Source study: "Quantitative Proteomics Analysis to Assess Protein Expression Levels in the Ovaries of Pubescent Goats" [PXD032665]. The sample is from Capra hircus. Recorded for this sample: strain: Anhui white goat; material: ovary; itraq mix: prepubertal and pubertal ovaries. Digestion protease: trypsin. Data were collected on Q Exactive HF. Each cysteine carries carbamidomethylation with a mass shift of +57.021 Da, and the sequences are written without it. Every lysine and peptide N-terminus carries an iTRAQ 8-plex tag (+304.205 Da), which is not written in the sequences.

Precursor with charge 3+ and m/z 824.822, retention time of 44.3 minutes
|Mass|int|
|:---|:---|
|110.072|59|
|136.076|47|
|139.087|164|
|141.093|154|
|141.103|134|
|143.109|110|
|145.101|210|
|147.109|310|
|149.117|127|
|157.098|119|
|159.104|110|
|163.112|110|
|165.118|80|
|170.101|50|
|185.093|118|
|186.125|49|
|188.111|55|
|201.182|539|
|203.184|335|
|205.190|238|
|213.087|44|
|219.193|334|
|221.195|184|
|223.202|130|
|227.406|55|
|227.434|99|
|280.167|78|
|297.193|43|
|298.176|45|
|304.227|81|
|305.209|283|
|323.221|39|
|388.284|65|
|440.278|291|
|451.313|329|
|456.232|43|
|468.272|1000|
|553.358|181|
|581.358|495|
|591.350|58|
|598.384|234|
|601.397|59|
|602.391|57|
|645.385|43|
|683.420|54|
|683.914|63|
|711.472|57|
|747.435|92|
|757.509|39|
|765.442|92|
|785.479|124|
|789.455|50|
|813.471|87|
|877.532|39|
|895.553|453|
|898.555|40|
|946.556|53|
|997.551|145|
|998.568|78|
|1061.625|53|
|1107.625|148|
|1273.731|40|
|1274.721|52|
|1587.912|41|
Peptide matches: {"YLPSPAKPDPSIFK": 0.99}
Modified residues: only the fixed ones | Elemental formula: C96[13C]21H186N25[15N]3O29 | Monoisotopic mass: 2471.4556 Da | Share of listed intensity explained: 47% | Bond coverage: 8 of 13 | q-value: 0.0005 | Neutral mass: 2471.444 Da
Assigned peaks:
mz,ion
136.076,imm. Y
280.167,internal LPS-H2O
298.176,internal LPS
305.209,cleaved tag
440.278,a(1)
451.313,y(1)
468.272,b(1)
553.358,a(2)
581.358,b(2)
598.384,y(2)
601.397,internal PAK
645.385,internal KPD
683.420,b(7)++
711.472,y(3)
747.435,b(4)-H2O
765.442,b(4)
785.479,internal PSPAK
789.455,b(9)++
813.471,internal PAKPD
877.532,y(5)-H2O
895.553,y(5)
946.556,y(12)++
1107.625,y(7)